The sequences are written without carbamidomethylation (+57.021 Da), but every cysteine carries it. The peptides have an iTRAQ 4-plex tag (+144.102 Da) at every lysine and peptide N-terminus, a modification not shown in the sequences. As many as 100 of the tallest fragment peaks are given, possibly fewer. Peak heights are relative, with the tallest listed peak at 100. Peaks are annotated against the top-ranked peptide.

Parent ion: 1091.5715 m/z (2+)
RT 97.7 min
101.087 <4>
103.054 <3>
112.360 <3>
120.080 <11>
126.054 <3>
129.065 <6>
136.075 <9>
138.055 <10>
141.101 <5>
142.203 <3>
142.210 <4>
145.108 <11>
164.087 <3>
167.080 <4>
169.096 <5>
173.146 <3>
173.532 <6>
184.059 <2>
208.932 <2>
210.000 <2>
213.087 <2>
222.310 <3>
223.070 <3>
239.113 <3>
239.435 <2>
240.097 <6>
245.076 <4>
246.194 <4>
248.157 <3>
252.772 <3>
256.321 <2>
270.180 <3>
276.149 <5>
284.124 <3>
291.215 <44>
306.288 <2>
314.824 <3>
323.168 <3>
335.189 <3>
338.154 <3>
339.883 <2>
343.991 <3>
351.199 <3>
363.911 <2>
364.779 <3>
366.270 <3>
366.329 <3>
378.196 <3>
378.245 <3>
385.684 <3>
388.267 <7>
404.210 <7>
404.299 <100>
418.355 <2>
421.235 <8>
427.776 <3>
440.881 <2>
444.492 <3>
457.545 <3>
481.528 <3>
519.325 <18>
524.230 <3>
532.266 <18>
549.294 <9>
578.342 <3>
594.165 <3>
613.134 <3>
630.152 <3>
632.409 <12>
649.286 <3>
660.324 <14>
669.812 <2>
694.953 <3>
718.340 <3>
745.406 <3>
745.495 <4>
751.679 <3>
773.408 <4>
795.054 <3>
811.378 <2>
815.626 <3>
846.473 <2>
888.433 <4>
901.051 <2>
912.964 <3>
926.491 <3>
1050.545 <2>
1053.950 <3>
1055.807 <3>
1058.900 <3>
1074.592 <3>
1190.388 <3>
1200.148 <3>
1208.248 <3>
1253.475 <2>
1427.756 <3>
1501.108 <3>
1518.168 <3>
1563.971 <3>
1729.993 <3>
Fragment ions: Imm-Y = 136.075, cleaved tag = 145.108, int DE = 245.076, a1 = 248.157, b1 = 276.149, y1 = 291.215, b2 = 404.210, y2 = 404.299, y3 = 519.325, b3 = 532.266, y4 = 632.409, b4 = 660.324, y5 = 745.495, b5 = 773.408, b6 = 888.433
Peptide: MQQQLDEYQELLDIK 0.99
Intensity explained: 48%
Cleavages seen: 11 of 14
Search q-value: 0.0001
Protein's organism: Homo sapiens
Measured neutral mass: 2181.128 Da
Residues whose order the peaks leave open: E7-E10

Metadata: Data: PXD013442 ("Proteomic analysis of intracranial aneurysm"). Sample from Homo sapiens. Sample details: material: brain vessel tissue; groups in itraq mix: control and three intracranial aneurysm subgroups (pooled). Protease: trypsin. Mass spectrometer: LTQ Orbitrap. Fragmentation method: HCD.